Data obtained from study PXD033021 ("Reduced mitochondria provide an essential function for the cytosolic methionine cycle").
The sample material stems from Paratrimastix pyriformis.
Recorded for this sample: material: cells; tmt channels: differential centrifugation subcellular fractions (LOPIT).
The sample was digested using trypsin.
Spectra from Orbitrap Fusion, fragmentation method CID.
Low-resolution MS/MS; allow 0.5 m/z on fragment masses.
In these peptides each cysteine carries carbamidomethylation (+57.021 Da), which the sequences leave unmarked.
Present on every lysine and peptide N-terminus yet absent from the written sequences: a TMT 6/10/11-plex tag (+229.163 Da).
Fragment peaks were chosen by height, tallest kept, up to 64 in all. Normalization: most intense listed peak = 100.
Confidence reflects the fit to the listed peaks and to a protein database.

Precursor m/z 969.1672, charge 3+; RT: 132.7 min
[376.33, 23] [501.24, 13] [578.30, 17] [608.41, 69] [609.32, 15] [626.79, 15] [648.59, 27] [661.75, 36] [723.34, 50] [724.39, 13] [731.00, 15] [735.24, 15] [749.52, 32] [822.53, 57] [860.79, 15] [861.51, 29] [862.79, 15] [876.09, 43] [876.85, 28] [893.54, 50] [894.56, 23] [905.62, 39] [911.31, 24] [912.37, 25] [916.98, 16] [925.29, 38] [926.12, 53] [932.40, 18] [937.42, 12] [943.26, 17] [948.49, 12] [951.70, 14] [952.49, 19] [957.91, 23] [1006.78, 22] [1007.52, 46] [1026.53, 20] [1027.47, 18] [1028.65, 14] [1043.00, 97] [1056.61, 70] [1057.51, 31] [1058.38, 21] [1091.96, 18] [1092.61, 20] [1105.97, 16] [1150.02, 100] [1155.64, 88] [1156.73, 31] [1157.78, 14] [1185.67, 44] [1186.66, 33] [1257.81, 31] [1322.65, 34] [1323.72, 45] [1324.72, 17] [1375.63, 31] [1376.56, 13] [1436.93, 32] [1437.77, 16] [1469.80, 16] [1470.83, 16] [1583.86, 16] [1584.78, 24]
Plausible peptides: {"SIAFTYNEPAIFHEYAVDTMK": 0.99}
Calculated monoisotopic mass: 2904.4774 Da; Error: +0.8 ppm; Cleavages seen: 14 of 20; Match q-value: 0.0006; Species: Paratrimastix pyriformis; Measured neutral mass: 2904.480 Da
Explained peaks: 1150.02 = b18²⁺; 1043.00 = b16²⁺; 1155.64 = b8; 1056.61 = y7; 608.41 = y3; 822.53 = y5; 893.54 = y6; 723.34 = y4; 1323.72 = b10; 1185.67 = y8; 876.09 = y13²⁺; 925.29 = b14²⁺; 1322.65 = y9; 1186.66 = y8 13C; 1436.93 = b11; 749.52 = b5; 1156.73 = b8 13C; 1057.51 = y7 13C; 376.33 = y1; 1026.53 = b7; 1091.96 = b17²⁺; 1324.72 = b10 13C; 1437.77 = b11 13C; 1583.86 = b12; 1469.80 = y10; 1470.83 = y10 13C; 609.32 = y3 13C; 735.24 = y10²⁺; 501.24 = b3; 724.39 = y4 13C